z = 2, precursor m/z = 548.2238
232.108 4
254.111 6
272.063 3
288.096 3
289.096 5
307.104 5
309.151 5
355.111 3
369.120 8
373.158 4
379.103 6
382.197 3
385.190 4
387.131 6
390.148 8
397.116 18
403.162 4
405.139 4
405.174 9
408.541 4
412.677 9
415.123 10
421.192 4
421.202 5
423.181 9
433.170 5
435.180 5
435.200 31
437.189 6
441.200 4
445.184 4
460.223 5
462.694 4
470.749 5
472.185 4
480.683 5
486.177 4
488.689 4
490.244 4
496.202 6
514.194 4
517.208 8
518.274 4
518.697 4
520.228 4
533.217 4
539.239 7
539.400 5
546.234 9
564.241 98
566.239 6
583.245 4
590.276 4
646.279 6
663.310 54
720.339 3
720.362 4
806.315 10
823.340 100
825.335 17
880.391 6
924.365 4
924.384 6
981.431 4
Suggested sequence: [Acetyl]-ETC[Carbamidomethyl]VEC[Carbamidomethyl]QK [80%]
Observed mass: 1094.433 Da
Interpreted peaks: 289.096 internal C[Carbamidomethyl]Q | 405.139 a3+ | 415.123 b3-H2O+ | 435.200 y3+ | 462.694 y7++ | 514.194 b4-H2O+ | 517.208 internal VEC[Carbamidomethyl]Q | 546.234 y4-H2O+ | 564.241 y4+ | 646.279 y5-NH3+ | 663.310 y5+ | 806.315 y6-NH3+ | 823.340 y6+ | 924.384 y7+

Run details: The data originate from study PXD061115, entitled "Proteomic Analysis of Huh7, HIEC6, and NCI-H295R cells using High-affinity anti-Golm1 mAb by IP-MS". Organism: Homo sapiens. Proteolysis was carried out with trypsin. Tandem mass spectra were obtained on Bruker Daltonics timsTOF series.